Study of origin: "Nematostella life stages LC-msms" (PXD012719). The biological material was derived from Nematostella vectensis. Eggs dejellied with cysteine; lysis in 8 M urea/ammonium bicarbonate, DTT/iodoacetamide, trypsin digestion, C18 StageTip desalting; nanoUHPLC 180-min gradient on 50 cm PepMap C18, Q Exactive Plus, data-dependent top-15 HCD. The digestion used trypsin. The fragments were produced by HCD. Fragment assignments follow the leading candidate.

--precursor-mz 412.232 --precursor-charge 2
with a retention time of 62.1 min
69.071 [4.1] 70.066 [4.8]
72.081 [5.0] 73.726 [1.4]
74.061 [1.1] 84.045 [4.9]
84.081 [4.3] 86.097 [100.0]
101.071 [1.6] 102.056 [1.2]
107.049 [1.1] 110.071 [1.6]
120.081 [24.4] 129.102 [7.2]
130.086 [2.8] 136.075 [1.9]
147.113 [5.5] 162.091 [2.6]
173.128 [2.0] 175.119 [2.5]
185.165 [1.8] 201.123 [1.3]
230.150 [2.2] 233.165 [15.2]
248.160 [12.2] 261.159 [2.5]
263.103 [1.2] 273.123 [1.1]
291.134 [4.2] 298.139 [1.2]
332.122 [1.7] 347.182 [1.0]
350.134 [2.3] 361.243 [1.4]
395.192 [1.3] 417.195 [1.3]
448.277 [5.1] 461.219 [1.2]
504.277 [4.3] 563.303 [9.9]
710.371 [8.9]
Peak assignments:
74.061  immonium T
84.081  immonium K-NH3
86.097  immonium L/I
120.081  immonium F
129.102  y1-H2O+
130.086  y1-NH3+
147.113  y1+
173.128  SI-CO internal
201.123  SI internal
230.150  y2-H2O+
233.165  a2+
248.160  y2+
261.159  b2+
263.103  FD internal
332.122  FDS-H2O internal
350.134  FDS internal
361.243  y3+
417.195  DSIT internal
448.277  y4+
563.303  y5+
710.371  y6+
Best match: IFDSITK, secure, 99%
Matched intensity: 81%
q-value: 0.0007
Protein: Selenoprotein W (NEMVEDRAFT_v1g245929, A7SKT9)
Organism: Nematostella vectensis
Precursor neutral mass: 822.449 Da